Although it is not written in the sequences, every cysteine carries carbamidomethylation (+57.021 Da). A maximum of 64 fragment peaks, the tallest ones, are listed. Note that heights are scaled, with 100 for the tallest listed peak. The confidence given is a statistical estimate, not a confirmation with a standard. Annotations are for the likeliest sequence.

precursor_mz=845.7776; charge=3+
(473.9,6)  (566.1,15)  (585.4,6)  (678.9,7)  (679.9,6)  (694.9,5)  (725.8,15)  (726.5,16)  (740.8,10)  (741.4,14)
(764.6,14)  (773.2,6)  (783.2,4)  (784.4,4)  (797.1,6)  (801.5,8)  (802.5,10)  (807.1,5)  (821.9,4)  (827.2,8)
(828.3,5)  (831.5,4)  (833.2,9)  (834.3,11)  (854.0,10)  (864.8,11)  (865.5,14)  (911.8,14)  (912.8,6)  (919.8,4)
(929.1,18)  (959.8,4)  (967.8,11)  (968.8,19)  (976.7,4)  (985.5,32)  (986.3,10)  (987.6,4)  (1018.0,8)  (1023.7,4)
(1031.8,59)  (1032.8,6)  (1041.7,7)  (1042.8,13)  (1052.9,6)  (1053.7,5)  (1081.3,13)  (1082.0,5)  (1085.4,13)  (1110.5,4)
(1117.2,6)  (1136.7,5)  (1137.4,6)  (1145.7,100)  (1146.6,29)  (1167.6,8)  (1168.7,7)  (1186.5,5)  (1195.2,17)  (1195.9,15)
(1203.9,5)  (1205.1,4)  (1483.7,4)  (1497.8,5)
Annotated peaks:
y13(2+) 725.8
y15(2+) 864.8
y16(2+) 929.1
y17(2+) 985.5
y19(2+) 1110.5
y19(3+) 740.8
y21(3+) 802.5
b5 566.1
b9 1085.4
b18(2+) 1031.8
b19(2+) 1081.3
b20(2+) 1145.7
b21(2+) 1195.2
Shortlist:
#1 MLAHLLKYDTTQGRFNGDVEVK, 99%
PTMs: none
Molecular formula: C112H179N31O34S
Error: +6.2 ppm
Share of listed intensity explained: 44%
Bonds covered: 10 of 21
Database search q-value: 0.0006
From protein: Glyceraldehyde-3-phosphate dehydrogenase (C8U37_105161, A0A2T5IN64)
Residues: 40-61
Taxon: Trichococcus patagoniensis
Precursor neutral mass: 2534.311 Da

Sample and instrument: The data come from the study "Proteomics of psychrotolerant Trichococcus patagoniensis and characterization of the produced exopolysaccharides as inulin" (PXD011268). Sample species: Trichococcus patagoniensis. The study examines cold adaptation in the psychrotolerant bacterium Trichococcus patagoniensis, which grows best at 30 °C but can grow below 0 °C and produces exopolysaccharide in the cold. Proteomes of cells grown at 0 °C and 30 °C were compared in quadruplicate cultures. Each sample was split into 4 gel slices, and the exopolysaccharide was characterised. Sample conditions: strain: DSM 18806T; material: cells; treatment: growth at 0 °C; extract: French press lysate, in-gel tryptic digest; fraction: gel slice c. enzyme=trypsin. The spectra come from LTQ Orbitrap, and fragmentation was by CID. Fragment tolerance: 0.5 m/z.